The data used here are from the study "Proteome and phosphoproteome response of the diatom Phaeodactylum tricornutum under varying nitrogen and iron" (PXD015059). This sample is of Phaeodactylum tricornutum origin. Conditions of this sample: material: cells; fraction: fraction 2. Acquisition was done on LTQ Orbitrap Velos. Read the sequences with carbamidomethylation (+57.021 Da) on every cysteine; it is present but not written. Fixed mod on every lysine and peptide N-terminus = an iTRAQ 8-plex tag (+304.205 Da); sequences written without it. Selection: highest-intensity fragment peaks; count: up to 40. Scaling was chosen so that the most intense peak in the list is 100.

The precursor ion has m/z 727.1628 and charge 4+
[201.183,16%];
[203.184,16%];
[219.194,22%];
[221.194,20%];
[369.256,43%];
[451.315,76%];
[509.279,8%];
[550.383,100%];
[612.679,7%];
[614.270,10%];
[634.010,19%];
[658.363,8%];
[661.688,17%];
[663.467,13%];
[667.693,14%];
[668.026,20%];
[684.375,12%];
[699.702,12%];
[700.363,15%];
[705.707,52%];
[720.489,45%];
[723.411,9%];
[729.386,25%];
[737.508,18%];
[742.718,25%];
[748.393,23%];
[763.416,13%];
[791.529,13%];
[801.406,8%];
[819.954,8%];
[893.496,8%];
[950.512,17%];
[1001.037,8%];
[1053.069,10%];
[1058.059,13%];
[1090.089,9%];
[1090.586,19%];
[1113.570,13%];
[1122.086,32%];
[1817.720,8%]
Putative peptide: KPGM[Oxidation]TRDDLFNTNAGIVK
Match confidence: 90%
Not ruled out: KP[Oxidation]GMTRDDLFNTNAGIVK, 10%
Positional isomers that this scan does not fully resolve.
Modified residues: oxidation on M4
Error: -1.3 ppm
Explained intensity: 71%
Bond coverage: 11 of 17
Fragment annotation, assuming the first:
369.26: b1^2
451.32: y1
509.28: b8^3
550.38: y2
634.01: b11^3
663.47: y3
667.69: b12^3
668.03: b12^3+i
705.71: b13^3
720.49: y4
729.39: b14^3
737.51: b1
748.39: b15^3
763.42: b8^2
791.53: y5
819.95: b9^2
893.50: b10^2
950.51: b11^2
1001.04: b12^2
1058.06: b13^2
1113.57: b15-NH3^2
1122.09: b15^2